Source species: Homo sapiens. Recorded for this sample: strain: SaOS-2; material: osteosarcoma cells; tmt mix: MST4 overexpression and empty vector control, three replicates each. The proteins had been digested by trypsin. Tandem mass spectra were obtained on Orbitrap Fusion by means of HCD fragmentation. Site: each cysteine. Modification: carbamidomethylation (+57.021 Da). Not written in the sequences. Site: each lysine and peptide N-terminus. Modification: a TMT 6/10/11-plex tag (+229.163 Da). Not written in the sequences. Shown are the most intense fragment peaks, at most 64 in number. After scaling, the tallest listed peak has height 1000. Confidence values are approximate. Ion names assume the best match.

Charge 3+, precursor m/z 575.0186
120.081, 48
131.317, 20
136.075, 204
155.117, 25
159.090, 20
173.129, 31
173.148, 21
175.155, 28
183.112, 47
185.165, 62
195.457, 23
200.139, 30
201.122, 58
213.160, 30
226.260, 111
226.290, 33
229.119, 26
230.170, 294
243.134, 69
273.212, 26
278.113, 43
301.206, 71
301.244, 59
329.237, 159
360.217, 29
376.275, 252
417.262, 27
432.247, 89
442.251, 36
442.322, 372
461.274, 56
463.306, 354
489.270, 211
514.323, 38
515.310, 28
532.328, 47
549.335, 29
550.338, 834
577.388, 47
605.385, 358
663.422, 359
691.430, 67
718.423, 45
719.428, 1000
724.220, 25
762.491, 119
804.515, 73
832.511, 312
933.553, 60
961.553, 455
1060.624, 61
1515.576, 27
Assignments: 376.275 [y(1)] | 463.306 [y(2)] | 550.338 [y(3)] | 663.422 [y(4)] | 762.491 [y(5)] | 329.237 [b(1)] | 442.322 [b(2)] | 605.385 [b(3)] | 719.428 [b(4)] | 832.511 [b(5)] | 961.553 [b(6)] | 1060.624 [b(7)] | 532.328 [y(3)-18] | 301.244 [a(1)] | 577.388 [a(3)] | 691.430 [a(4)] | 804.515 [a(5)] | 933.553 [a(6)] | 173.129 [internal LS-28] | 183.112 [internal LS-18] | 185.165 [internal VL-28] | 201.122 [internal LS] | 213.160 [internal VL] | 229.119 [internal EV] | 243.134 [internal LE] | 278.113 [internal YN] | 136.075 [immonium Y] | 230.170 [tag ion]
Interpretation: VLYNLEVLSSK, near certain, 99%
Monoisotopic mass: 1722.0333 Da
Mass error: +0.4 ppm
Share of listed intensity explained: 84%
Bonds covered: 10 of 10
Protein: Ubiquitin carboxyl-terminal hydrolase 24 (USP24, Q9UPU5)
Residues: 1174-1184
Species: Homo sapiens
Measured neutral mass: 1722.034 Da
Order not shown by the fragments: none